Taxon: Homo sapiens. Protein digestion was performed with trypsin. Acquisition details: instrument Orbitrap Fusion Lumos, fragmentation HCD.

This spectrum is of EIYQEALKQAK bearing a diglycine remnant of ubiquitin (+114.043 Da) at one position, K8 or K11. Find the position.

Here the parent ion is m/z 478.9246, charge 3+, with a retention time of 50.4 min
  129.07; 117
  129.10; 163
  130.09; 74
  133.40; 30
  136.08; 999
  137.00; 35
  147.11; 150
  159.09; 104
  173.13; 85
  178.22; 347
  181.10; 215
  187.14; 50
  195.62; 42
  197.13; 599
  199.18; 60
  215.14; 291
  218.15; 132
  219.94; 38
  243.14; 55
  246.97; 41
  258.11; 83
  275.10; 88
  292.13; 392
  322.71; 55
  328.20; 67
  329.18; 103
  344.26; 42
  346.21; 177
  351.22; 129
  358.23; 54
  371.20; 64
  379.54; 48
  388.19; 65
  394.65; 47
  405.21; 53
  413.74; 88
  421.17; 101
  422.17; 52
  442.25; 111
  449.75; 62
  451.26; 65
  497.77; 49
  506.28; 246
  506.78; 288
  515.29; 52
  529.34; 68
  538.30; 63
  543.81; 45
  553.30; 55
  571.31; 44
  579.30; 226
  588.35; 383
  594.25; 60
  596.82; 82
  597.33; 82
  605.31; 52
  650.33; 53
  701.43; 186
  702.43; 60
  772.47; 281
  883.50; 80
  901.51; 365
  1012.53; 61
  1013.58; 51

Compatible with y1 at 147.11, y2 at 218.15 and y3 at 346.21: K8. Not compatible: K11. The modified residue is K8: EIYQEALK[GG]QAK.

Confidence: high, 99%
Interpreted peaks: 129.10 is y1-H2O, 130.09 is y1-NH3, 136.08 is imm. Y, 147.11 is y1, 215.14 is a2, 218.15 is y2, 243.14 is b2, 258.11 is internal-QE, 292.13 is internal-YQ, 328.20 is y3-H2O, 329.18 is y3-NH3, 346.21 is y3, 351.22 is y5++, 371.20 is internal-K[GG]Q, 388.19 is b3-H2O, 405.21 is internal-IYQ, 421.17 is internal-YQE, 442.25 is y7-H2O++, 451.26 is y7++, 506.28 is y8-H2O++, 506.78 is y8-NH3++, 515.29 is y8++, 571.31 is y4-NH3, 588.35 is y4, 596.82 is y9++, 701.43 is y5, 772.47 is y6, 883.50 is y7-H2O, 901.51 is y7, 1012.53 is y8-NH3